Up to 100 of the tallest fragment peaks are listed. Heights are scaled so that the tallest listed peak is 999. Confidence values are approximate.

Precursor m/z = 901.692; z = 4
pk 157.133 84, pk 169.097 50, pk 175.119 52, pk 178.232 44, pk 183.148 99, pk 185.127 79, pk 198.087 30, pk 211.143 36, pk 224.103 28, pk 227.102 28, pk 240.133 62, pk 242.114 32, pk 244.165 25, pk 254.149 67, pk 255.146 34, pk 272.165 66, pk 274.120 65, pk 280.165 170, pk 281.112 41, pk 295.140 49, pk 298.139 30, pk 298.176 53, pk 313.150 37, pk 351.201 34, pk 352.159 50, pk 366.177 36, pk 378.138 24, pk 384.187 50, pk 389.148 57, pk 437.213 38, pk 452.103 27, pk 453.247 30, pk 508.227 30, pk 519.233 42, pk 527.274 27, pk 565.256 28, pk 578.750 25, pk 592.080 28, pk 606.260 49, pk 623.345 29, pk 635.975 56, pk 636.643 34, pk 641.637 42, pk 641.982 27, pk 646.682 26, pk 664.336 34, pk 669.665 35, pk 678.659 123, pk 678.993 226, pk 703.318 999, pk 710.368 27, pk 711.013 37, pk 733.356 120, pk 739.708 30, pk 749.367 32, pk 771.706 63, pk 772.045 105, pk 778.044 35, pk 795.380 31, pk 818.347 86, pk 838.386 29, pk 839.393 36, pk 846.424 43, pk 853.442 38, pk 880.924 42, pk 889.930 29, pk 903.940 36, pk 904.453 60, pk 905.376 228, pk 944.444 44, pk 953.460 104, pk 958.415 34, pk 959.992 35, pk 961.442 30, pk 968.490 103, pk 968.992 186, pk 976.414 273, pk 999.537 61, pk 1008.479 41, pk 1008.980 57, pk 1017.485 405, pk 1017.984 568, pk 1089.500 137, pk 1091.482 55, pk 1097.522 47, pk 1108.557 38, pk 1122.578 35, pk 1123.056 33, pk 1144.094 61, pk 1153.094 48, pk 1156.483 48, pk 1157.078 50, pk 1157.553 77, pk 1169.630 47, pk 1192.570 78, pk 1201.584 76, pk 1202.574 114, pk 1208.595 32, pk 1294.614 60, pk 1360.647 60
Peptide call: LC(+57.02)PRHS(+79.97)PLDTTPHTLVQPISAILASDPSSC(+57.02)PR
ID confidence: strong
Intensity explained: 71% | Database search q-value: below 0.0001 | Protein match: Voltage-dependent T-type calcium channel subunit alpha (Cacna1i, E9Q7P2) | Protein's organism: Mus musculus
Ions assigned:
157.133	internal-AI-CO
175.119	y1
183.148	internal-PL-CO
185.127	internal-AI
211.143	internal-PL
255.146	y2-NH3
274.120	b2
280.165	internal-PIS-H2O
298.176	internal-PIS
352.159	y6²⁺
437.213	internal-TTPH
519.233	y4
527.274	b4
565.256	b14³⁺
578.750	b9²⁺
606.260	y5
635.975	b16³⁺
664.336	b5
678.659	b17³⁺
678.993	b17³⁺ M+1
703.318	y6
711.013	b18³⁺
733.356	b6-H3PO4
818.347	y7
838.386	b14-H2O²⁺
904.453	b16-H3PO4²⁺
905.376	y8
944.444	b16-H2O²⁺
953.460	b16²⁺
958.415	y9-H2O
968.490	b17-H3PO4²⁺
968.992	b17-H3PO4²⁺ M+1
976.414	y9
1008.479	b17-H2O²⁺
1008.980	b17-NH3²⁺
1017.485	b17²⁺
1017.984	b17²⁺ M+1
1089.500	y10
1156.483	b9
1157.078	b20-H2O²⁺
1157.553	b20-NH3²⁺
1192.570	b21-H2O²⁺
1201.584	b21²⁺
1202.574	y11
1360.647	y13

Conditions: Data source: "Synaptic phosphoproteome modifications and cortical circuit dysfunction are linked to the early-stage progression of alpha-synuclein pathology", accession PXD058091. Origin (species): Mus musculus. Enzymatic digestion was performed using trypsin. Acquired on Orbitrap Fusion Lumos with HCD.